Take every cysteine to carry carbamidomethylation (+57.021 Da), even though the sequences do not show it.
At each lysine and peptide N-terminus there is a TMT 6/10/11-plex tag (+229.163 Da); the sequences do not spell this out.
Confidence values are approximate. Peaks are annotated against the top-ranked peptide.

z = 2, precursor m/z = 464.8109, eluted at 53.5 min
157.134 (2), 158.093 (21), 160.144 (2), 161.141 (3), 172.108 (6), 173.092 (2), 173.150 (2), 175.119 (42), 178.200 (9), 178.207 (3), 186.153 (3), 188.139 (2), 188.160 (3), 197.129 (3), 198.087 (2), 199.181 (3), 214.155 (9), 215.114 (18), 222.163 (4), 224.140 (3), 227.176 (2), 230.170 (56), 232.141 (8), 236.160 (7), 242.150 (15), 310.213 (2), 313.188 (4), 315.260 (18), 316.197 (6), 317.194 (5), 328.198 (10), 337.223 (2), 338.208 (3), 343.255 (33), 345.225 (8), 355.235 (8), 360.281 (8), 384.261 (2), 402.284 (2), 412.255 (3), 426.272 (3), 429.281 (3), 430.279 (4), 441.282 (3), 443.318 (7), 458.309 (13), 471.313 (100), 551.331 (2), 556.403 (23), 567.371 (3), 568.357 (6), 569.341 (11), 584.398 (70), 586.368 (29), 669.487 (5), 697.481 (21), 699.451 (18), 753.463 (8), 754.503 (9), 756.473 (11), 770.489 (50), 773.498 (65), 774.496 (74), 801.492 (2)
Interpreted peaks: 175.119 is y1, 232.141 is y2, 345.225 is y3, 458.309 is y4, 586.368 is y6, 343.255 is b1, 471.313 is b3, 584.398 is b4, 697.481 is b5, 754.503 is b6, 158.093 is y1-17, 215.114 is y2-17, 328.198 is y3-17, 441.282 is y4-17, 569.341 is y6-17, 315.260 is a1, 443.318 is a3, 556.403 is a4, 669.487 is a5, 199.181 is LI-28 internal, 227.176 is LI internal, 242.150 is AGL internal, 355.235 is AGLI internal, 230.170 is whole tag
Peptide: LAGLIGR
Probability correct: 45%
Alternative assignments: LAGLLGR - 45%
The sequence fits with Ile and with Leu.
Observed mass: 927.607 Da

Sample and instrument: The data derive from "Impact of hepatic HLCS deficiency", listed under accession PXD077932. The material is from Mus musculus. enzyme=trypsin. Spectra were acquired by HCD fragmentation; the instrument was Orbitrap Fusion Lumos.